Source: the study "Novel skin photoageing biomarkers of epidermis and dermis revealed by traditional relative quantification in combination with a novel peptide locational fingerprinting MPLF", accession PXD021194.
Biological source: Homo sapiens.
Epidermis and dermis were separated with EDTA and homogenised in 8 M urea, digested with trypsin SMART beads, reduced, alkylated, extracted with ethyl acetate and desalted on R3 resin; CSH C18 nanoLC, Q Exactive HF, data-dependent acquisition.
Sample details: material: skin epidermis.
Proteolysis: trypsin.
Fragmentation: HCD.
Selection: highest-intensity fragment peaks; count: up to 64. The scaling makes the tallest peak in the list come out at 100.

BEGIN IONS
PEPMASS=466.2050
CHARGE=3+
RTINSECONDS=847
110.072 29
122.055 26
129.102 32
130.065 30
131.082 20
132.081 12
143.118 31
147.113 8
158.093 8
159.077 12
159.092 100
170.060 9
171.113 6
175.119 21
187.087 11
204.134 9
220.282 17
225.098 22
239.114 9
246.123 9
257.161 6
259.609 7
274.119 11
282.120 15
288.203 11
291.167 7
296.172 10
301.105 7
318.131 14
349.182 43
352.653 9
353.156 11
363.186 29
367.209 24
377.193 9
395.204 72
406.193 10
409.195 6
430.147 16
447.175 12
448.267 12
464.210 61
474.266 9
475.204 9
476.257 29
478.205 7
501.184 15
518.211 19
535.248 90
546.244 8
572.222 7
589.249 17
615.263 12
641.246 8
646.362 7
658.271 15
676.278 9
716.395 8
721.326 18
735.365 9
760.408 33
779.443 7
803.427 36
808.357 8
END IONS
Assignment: [Carbamyl]-HHEAASWADSSR
Confidence: 0.80
Neutral mass: 1395.593 Da
What each peak is: 110.072 (immonium H), 158.093 (y_1-NH3), 159.092 (immonium W), 175.119 (y_1), 259.609 (b_4(2+)), 318.131 (b_2), 349.182 (y_3), 352.653 (y_6-NH3(2+)), 447.175 (b_3), 464.210 (y_4), 518.211 (b_4), 535.248 (y_5), 589.249 (b_5), 658.271 (b_6-H2O), 676.278 (b_6), 721.326 (y_6), 808.357 (y_7)